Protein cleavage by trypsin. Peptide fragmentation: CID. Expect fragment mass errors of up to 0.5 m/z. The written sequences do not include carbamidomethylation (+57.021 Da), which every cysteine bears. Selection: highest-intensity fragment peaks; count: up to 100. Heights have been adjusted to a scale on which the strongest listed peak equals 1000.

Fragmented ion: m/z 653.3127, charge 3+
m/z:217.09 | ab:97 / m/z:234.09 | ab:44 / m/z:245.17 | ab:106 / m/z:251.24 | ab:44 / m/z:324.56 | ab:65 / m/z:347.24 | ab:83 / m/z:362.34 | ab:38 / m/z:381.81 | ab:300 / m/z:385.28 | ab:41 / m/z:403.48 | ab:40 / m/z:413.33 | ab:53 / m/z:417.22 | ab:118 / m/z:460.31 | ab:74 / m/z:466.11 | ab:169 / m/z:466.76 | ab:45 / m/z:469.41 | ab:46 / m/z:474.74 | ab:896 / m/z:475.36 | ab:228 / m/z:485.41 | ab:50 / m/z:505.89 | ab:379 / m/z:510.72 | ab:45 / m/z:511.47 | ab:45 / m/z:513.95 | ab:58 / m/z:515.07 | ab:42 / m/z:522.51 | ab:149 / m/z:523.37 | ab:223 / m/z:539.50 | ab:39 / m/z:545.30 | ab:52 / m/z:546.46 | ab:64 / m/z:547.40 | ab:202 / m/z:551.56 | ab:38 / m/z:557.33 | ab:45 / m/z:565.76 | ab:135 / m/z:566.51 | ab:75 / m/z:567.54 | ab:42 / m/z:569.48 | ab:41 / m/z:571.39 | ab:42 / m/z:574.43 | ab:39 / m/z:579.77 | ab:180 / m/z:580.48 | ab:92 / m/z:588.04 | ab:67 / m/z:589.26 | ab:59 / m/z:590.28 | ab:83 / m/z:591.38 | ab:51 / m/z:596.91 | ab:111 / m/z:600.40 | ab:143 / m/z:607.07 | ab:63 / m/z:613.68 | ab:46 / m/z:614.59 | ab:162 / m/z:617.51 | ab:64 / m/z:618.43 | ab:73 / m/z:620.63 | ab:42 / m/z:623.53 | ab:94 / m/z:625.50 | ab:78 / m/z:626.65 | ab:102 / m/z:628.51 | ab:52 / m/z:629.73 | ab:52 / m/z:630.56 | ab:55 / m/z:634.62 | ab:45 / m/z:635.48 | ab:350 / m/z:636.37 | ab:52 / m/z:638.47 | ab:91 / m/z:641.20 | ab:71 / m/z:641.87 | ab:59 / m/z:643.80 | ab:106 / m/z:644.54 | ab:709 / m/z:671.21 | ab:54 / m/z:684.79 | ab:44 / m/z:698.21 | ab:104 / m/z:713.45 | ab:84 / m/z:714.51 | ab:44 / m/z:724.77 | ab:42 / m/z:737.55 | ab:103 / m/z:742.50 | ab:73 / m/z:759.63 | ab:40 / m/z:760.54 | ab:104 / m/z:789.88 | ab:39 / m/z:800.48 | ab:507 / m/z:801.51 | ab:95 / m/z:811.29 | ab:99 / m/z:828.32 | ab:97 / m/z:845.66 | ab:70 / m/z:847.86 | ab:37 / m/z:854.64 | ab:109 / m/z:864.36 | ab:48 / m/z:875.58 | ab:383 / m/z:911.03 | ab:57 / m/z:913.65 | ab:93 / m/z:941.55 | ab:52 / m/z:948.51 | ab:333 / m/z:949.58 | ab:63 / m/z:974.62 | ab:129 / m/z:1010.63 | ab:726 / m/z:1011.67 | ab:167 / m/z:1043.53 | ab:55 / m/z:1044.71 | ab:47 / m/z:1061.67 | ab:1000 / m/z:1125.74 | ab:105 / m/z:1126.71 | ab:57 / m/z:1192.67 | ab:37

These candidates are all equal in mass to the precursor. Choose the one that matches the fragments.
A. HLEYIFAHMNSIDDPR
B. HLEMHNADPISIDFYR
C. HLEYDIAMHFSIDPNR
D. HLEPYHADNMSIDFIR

B
b and y ions matched in the spectrum: 8 for A, 24 for B, 6 for C and 6 for D.

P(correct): 99%
Peak identities: 485.41 (y3), 600.40 (y4), 713.45 (y5), 800.48 (y6), 913.65 (y7), 1010.63 (y8), 505.89 (y8(2+)), 1125.74 (y9), 854.64 (y14(2+)), 911.03 (y15(2+)), 251.24 (b2), 381.81 (b6(2+)), 417.22 (b7(2+)), 948.51 (b8), 474.74 (b8(2+)), 523.37 (b9(2+)), 579.77 (b10(2+)), 623.53 (b11(2+)), 737.55 (b13(2+)), 811.29 (b14(2+)), 614.59 (b11-H2O(2+)), 714.51 (y5 13C), 801.51 (y6 13C), 949.58 (b8 13C), 1011.67 (y8 13C), 1126.71 (y9 13C)